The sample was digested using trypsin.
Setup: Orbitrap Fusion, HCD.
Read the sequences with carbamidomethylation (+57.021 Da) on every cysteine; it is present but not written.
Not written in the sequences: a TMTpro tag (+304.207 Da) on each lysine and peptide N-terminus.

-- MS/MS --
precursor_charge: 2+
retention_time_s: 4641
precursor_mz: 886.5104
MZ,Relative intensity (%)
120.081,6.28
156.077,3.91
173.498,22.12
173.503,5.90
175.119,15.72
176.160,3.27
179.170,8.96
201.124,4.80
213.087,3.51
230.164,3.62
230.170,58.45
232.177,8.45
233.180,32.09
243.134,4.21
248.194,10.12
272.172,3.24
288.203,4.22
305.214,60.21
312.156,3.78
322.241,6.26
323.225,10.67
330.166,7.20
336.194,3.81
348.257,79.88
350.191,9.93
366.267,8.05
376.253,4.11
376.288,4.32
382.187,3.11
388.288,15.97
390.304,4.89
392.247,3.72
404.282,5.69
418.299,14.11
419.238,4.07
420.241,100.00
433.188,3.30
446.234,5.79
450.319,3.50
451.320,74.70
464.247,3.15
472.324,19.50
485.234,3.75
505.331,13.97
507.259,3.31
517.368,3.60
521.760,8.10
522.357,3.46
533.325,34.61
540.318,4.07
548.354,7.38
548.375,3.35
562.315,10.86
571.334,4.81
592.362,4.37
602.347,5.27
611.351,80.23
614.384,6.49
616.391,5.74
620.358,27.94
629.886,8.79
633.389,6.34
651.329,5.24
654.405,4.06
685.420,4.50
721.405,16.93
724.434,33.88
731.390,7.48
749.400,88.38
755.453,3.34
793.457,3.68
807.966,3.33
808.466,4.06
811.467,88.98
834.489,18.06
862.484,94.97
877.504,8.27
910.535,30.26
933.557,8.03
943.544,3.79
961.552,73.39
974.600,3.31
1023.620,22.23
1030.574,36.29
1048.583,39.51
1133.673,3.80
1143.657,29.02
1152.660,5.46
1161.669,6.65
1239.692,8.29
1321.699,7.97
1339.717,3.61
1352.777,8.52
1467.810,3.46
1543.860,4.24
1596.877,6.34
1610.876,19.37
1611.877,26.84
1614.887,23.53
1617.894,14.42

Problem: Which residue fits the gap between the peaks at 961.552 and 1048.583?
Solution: Gap: 87.031 | Match: serine (S) | Residue mass: 87.032

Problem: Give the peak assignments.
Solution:
y1 +K 451.32
y2 +C 611.35
y3 +I 724.43
y4 +S 811.47
y5 +V 910.54
y6 +L 1023.62
y7 +E 1152.66
y8 +S 1239.69
y9 +L 1352.78
b1 +D 420.24
b2 +L 533.33
b3 +S 620.36
b4 +E 749.40
b5 +L 862.48
b6 +V 961.55
b7 +S 1048.58
b8 +I 1161.67
b9 +C 1321.70
y4-18 793.46
b3-18 602.35
b4-18 731.39
b6-18 943.54
b7-18 1030.57
b8-18 1143.66
a1 392.25
a2 505.33
a3 592.36
a4 721.41
a5 834.49
a6 933.56
a8 1133.67
parent-18(2+) 877.50
internal-LS 201.12
internal-EL 243.13
internal-LSE-18 312.16
internal-LSE 330.17
tag ion 305.21

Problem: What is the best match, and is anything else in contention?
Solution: DLSELVSICK (confidence 99%)

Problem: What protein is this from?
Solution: Phosphoinositide phospholipase C (Plcl2, F1M324), residues 618 to 627.

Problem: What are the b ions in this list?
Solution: b1, b2, b3, b4, b5, b6, b7, b8 and b9.